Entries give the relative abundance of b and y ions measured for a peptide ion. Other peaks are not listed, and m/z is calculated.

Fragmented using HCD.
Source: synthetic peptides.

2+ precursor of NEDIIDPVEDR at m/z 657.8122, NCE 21
175.119:5 y1
244.093:60 b2
290.146:4 y2
359.120:64 b3
419.188:6 y3
472.204:73 b4
585.288:29 b5
615.310:57 y5
700.315:13 b6
730.337:85 y6
843.421:100 y7
956.505:25 y8
1071.532:56 y9

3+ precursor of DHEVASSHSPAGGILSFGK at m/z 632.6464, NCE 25
204.134:7 y2
253.093:36 b2
351.203:2 y3
382.136:18 b3
432.186:32 b8++
438.235:4 y4
473.771:47 y10++
475.702:100 b9++
481.204:9 b4
517.287:13 y11++
551.319:4 y5
552.241:3 b5
559.747:12 b11++
585.817:3 y12++
616.768:6 b13++
672.849:7 y14++
673.310:3 b14++
708.367:23 y15++
729.852:4 b15++
757.902:31 y16++
773.368:3 b16++
778.446:12 y8
822.423:59 y17++
849.483:7 y9
863.364:4 b8
946.536:80 y10
950.396:15 b9
1033.568:16 y11

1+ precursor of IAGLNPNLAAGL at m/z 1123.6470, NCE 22
469.277:7 b5
566.330:3 b6
655.377:100 y7
680.373:17 b7
769.420:22 y8
793.457:52 b8
864.494:64 b9
882.504:2 y9
935.531:70 b10
939.526:17 y10
992.552:21 b11
1010.563:3 y11

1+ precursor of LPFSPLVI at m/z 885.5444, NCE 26
211.144:18 b2
231.170:6 y2
344.254:2 y3
358.213:6 b3
441.307:68 y4
445.245:44 b4
528.339:20 y5
542.297:14 b5
655.381:38 b6
675.408:2 y6
754.450:100 b7
772.460:19 y7

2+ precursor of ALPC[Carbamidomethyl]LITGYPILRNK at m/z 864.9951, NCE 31
147.113:2 y1
185.128:3 b2
261.156:2 y2
417.257:5 y3
442.212:4 b4
530.341:4 y4
555.296:9 b5
644.393:2 y11++
668.380:4 b6
724.408:6 y12++
740.478:33 y6
772.935:100 y13++
829.477:2 y14++
903.541:9 y7
960.562:33 y8
1061.610:56 y9
1174.694:31 y10
1287.778:15 y11
1447.809:4 y12
1544.862:6 y13

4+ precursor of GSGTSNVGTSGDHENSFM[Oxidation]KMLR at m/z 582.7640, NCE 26
145.061:17 b2
175.119:4 y1
202.082:12 b3
303.130:15 b4
494.227:4 y12+++
523.238:12 y13+++
556.920:10 y14+++
575.928:88 y15+++
586.284:4 y9++
603.273:8 b7
608.950:33 y16+++
646.965:21 y17+++
654.813:10 y10++
675.975:65 y18+++
694.374:10 y5
709.658:25 y19+++
728.665:58 y20+++
740.837:12 y12++
784.353:21 y13++
834.877:17 y14++
863.388:100 y15++
912.922:13 y16++
969.943:6 y17++
1013.459:8 y18++

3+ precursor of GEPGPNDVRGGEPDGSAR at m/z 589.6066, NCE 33
175.119:3 y1
187.071:11 b2
301.648:11 y6++
366.170:1 y7++
390.210:21 y4
490.233:4 b10++
501.242:3 y10++
505.237:3 y5
550.776:67 y11++
583.265:4 b12++
602.289:15 y6
608.289:8 y12++
665.311:11 y13++
713.837:51 y14++
742.348:100 y15++
790.874:74 y16++
845.375:4 y9
979.459:4 b10

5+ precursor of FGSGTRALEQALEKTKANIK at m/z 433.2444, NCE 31
147.113:74 y1
205.097:36 b2
260.197:23 y2
292.129:4 b3
337.713:6 y6++
339.172:6 b7++
348.885:11 y9+++
372.564:4 y10+++
374.240:14 y3
395.714:10 b8++
401.761:32 y7++
445.277:33 y4
460.235:22 b9++
466.282:41 y8++
522.824:79 y9++
558.343:97 y10++
573.372:21 y5
605.355:23 y16+++
622.372:25 y11++
624.362:100 y17+++
653.372:10 y18+++
674.420:56 y6
677.337:5 b7
686.893:13 y12++
790.421:14 b8
802.515:23 y7
919.463:13 b9
931.557:20 y8

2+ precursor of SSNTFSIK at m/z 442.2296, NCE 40
147.113:100 y1
175.071:39 b2
260.197:41 y2
289.114:2 b3
347.229:73 y3
390.162:2 b4
494.297:30 y4
537.230:2 b5
595.345:19 y5
709.388:10 y6
796.420:4 y7

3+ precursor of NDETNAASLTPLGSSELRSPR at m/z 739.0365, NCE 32
175.119:11 y1
230.077:28 b2
272.172:5 y2
359.120:17 b3
359.204:2 y3
460.167:6 b4
494.762:4 y9++
599.831:42 y11++
645.247:6 b6
650.354:28 y12++
706.896:26 y13++
750.412:76 y14++
785.931:100 y15++
821.450:51 y16++
878.471:60 y17++
928.995:57 y18++
988.517:2 y9
993.516:22 y19++
1051.030:3 y20++
1198.654:6 y11

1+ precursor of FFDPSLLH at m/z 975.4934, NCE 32
156.077:85 y1
269.161:63 y2
382.245:13 y3
410.171:36 b3
566.330:100 y5
594.256:11 b5
681.357:10 y6
707.340:29 b6
820.424:25 b7

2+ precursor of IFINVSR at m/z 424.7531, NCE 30
175.119:6 y1
261.160:22 b2
262.151:4 y2
294.677:1 y5++
361.219:6 y3
475.262:39 y4
588.346:100 y5
735.415:48 y6

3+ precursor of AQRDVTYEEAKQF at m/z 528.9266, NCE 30
166.086:25 y1
200.103:5 b2
236.119:5 b4++
294.145:21 y2
336.177:17 b6++
356.204:5 b3
417.709:7 b7++
422.240:22 y3
457.716:8 y7++
471.231:23 b4
482.230:8 b8++
493.277:31 y4
570.299:47 b5
622.320:44 y5
671.347:100 b6
710.347:18 b12++
751.362:42 y6
757.368:4 y12++
834.410:38 b7
914.425:16 y7
963.453:16 b8
1092.496:6 b9
1163.533:8 b10
1291.628:3 b11

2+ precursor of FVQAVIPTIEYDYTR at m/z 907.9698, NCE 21
247.144:1 b2
375.203:10 b3
446.240:18 b4
545.308:40 b5
579.277:1 y9++
635.819:1 y10++
658.392:37 b6
717.320:1 y5
784.901:7 y13++
846.363:4 y6
1157.547:100 y9
1270.631:37 y10
1369.700:10 y11
1440.737:7 y12